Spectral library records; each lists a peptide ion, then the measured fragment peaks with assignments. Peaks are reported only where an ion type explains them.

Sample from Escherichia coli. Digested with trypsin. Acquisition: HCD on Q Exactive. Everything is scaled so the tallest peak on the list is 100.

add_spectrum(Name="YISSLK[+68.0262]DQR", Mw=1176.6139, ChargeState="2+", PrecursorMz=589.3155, ms2=[(136.08, 88, "immonium Y"), (175.12, 7, "y1"), (249.16, 92, "a2"), (277.15, 18, "b2"), (286.15, 2, "y2-NH3"), (303.18, 41, "y2"), (418.20, 6, "y3"), (614.33, 14, "y4"), (727.41, 8, "y5"), (814.45, 15, "y6"), (901.47, 100, "y7"), (1014.55, 2, "y8")])
Est. probability: 0.99

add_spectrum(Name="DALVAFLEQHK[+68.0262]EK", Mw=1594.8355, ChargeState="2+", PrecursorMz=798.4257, ms2=[(110.07, 22, "immonium H"), (120.08, 19, "immonium F"), (129.10, 19, "y1-H2O"), (130.09, 8, "y1-NH3"), (147.11, 16, "y1"), (159.08, 12, "a2"), (185.16, 10, "int LV-CO"), (187.07, 50, "b2"), (213.16, 7, "int LV"), (258.14, 6, "y2-H2O"), (272.16, 13, "a3"), (284.20, 8, "int ALV"), (300.16, 100, "b3"), (334.19, 9, "int HK[+68.0262]"), (371.19, 9, "int LEQ"), (399.22, 22, "b4"), (470.26, 13, "b5"), (472.28, 16, "y3"), (563.80, 7, "y8++"), (599.32, 10, "y9++"), (609.34, 20, "y4"), (720.37, 8, "y5-NH3"), (737.40, 11, "y5"), (866.44, 21, "y6"), (979.52, 24, "y7"), (1126.59, 32, "y8"), (1197.63, 48, "y9"), (1296.70, 12, "y10")])
Est. probability: 0.99

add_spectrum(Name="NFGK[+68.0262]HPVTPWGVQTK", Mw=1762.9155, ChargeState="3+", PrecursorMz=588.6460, ms2=[(110.07, 59, "immonium H"), (120.08, 100, "immonium F"), (129.10, 21, "y1-H2O"), (130.09, 10, "y1-NH3"), (147.11, 15, "y1"), (169.13, 16, "int PV-CO"), (197.13, 13, "int PV"), (234.12, 93, "a2"), (248.16, 21, "y2"), (256.14, 12, "int PW-CO"), (262.12, 15, "b2"), (284.14, 12, "int PW"), (334.19, 13, "int K[+68.0262]H"), (341.16, 11, "int PWG"), (359.19, 13, "y3-NH3"), (376.22, 15, "y3"), (391.21, 31, "int GK[+68.0262]H"), (408.23, 36, "y7++"), (440.23, 10, "int PWGV"), (532.31, 53, "y5"), (616.33, 10, "y11-H2O++"), (625.33, 10, "y11++"), (652.32, 12, "b5"), (718.39, 26, "y6"), (815.44, 65, "y7"), (830.44, 16, "b7-H2O"), (916.49, 22, "y8"), (1112.61, 51, "y10")])
Est. probability: 0.99